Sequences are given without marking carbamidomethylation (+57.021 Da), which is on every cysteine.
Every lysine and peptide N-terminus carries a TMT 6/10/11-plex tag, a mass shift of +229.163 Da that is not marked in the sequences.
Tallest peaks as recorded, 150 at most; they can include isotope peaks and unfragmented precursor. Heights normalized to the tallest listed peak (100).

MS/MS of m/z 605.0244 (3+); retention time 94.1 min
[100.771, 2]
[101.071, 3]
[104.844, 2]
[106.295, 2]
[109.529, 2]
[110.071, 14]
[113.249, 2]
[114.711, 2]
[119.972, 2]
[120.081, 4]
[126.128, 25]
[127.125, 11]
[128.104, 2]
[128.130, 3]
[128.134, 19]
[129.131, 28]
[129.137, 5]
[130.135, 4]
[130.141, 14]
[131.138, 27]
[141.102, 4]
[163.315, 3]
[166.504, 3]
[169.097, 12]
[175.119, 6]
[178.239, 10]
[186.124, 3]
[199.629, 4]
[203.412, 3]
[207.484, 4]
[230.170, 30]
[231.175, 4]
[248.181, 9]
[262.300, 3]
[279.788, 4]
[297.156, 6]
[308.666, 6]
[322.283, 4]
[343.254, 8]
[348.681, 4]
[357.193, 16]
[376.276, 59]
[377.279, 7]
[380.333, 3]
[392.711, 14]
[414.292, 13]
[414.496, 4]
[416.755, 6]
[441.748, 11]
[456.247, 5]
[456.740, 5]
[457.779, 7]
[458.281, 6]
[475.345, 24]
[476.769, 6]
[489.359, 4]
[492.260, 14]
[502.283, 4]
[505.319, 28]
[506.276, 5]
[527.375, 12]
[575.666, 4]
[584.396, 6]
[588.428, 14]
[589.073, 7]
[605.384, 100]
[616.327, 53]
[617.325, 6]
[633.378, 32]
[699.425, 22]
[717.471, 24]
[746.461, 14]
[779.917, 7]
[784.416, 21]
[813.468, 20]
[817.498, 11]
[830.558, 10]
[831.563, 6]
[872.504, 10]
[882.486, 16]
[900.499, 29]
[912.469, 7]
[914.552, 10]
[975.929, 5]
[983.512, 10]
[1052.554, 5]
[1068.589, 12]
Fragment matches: y1 +K 376.276, y2 +V 475.345, y3 +I 588.428, y4 +E 717.471, y5 +I 830.558, b3 +ASN 502.283, b4 +N 616.327, b6 +PA 784.416, b7 +Q 912.469, b8 +A 983.512, int. PAQ 297.156, immonium Q 101.071, cleaved tag 230.170, tag reporter 126.128, tag reporter 127.125, tag reporter 128.130, tag reporter 128.134, tag reporter 129.131, tag reporter 129.137, tag reporter 130.135, tag reporter 130.141, tag reporter 131.138, cleaved tag M+1 231.175, y1 M+1 377.279, b4 M+1 617.325, y5 M+1 831.563
Candidate: ASNNPAQAIEIVK (0.99)
Elemental formula: C74[13C]8H139N19[15N]2O24; Backbone bonds with an ion: 9 of 12; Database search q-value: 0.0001; Protein: Small ribosomal subunit protein mS39 (PTCD3, A0ABI7VZY3); Species: Felis catus; Order taken from the database: A1-N3, P5-A6
Another precursor seems to contribute: LALGDNSPALQEK [z=3] - b2 414.292, y2 505.319, b3 527.375, b4 584.396, y3 633.378, b5 699.425, y4 746.461, b6 813.468, y5 817.498, b7 900.499, y6 914.552, b9 1068.589

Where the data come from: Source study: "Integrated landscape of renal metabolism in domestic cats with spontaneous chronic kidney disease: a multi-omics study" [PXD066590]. Source organism: Felis catus. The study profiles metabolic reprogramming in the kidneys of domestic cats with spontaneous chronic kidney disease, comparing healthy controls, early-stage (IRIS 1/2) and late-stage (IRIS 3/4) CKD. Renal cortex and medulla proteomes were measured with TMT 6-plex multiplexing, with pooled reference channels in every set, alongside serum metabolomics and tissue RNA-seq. Sample conditions: material: kidney medulla. The protein sample was treated with trypsin for digestion. Instrument = Orbitrap Fusion Lumos.